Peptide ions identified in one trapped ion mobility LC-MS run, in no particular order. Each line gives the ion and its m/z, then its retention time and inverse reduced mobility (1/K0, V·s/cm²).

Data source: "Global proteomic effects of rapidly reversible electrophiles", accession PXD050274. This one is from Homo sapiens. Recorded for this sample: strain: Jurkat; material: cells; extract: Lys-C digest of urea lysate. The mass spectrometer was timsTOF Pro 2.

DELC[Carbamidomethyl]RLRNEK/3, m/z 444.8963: 18.2 min, 1/K0 0.735
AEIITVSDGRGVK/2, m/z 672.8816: 23.1 min, 1/K0 0.993
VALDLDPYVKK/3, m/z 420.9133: 30.6 min, 1/K0 0.758
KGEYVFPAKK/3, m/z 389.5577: 17.9 min, 1/K0 0.717
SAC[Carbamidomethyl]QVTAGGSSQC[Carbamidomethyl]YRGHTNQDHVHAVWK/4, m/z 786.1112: 19.5 min, 1/K0 0.990
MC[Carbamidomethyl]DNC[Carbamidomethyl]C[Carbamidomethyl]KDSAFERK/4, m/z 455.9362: 15.6 min, 1/K0 0.746
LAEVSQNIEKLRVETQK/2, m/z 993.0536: 27.4 min, 1/K0 1.235
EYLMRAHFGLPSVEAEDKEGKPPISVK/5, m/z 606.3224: 31.7 min, 1/K0 0.950
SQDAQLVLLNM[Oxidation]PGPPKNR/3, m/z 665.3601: 26.4 min, 1/K0 0.992
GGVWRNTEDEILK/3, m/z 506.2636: 28.4 min, 1/K0 0.773
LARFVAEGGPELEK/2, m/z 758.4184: 26.8 min, 1/K0 1.036
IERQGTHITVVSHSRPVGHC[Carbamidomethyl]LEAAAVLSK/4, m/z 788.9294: 23.9 min, 1/K0 0.975
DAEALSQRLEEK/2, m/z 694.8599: 24.0 min, 1/K0 1.002
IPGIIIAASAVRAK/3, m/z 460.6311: 33.7 min, 1/K0 0.822
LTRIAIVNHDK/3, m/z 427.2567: 19.3 min, 1/K0 0.756
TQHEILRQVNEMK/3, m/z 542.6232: 21.2 min, 1/K0 0.849
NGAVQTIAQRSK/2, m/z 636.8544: 16.9 min, 1/K0 0.923
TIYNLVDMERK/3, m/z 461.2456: 30.4 min, 1/K0 0.762
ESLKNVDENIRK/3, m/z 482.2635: 18.4 min, 1/K0 0.788
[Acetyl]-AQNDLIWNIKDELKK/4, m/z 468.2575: 33.7 min, 1/K0 0.757
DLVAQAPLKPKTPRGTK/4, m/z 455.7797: 20.9 min, 1/K0 0.819